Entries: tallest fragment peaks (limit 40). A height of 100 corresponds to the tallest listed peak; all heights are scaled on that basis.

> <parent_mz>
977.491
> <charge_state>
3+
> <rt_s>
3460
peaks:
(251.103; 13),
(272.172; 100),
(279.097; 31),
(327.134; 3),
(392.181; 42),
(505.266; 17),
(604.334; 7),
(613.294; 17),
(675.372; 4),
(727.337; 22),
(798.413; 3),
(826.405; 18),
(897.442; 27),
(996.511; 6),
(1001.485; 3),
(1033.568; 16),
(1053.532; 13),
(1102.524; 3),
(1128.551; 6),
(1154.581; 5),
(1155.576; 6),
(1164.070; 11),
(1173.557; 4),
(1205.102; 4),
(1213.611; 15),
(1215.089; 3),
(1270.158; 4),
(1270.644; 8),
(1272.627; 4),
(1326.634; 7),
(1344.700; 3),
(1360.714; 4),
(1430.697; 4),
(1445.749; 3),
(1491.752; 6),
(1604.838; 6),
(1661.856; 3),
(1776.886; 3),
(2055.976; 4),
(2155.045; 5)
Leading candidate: DYLIVATTRPETMLGDTGVAVNPEDPR
Confidence in the match: 0.99
Modifications: none | Share of listed intensity explained: 89% | Bond coverage: 20 of 26 | Protein: Valine--tRNA ligase (valS, Q7MZ25) | Order not fixed by the main ion series: D1-Y2, T8-R9, P10-T12, P23-E24, P26-R27
What each peak is: 251.10 is a2+, 272.17 is y2+, 279.10 is b2+, 392.18 is b3+, 505.27 is b4+, 604.33 is b5+, 613.29 is y5+, 675.37 is b6+, 727.34 is y6+, 826.41 is y7+, 897.44 is y8+, 996.51 is y9+, 1033.57 is b9+, 1053.53 is y10+, 1128.55 is y21++, 1154.58 is y11+, 1155.58 is y11+ isotope, 1164.07 is y22++, 1213.61 is y23++, 1272.63 is b24++, 1326.63 is y13+, 1360.71 is b12+, 1491.75 is b13+, 1604.84 is b14+, 1661.86 is b15+, 1776.89 is b16+, 2155.05 is y20+

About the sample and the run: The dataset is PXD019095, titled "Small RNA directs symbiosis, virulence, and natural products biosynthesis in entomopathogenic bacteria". The sample was taken from Photorhabdus laumondii. Proteolytic enzyme: trypsin. Instrument of acquisition: Q Exactive.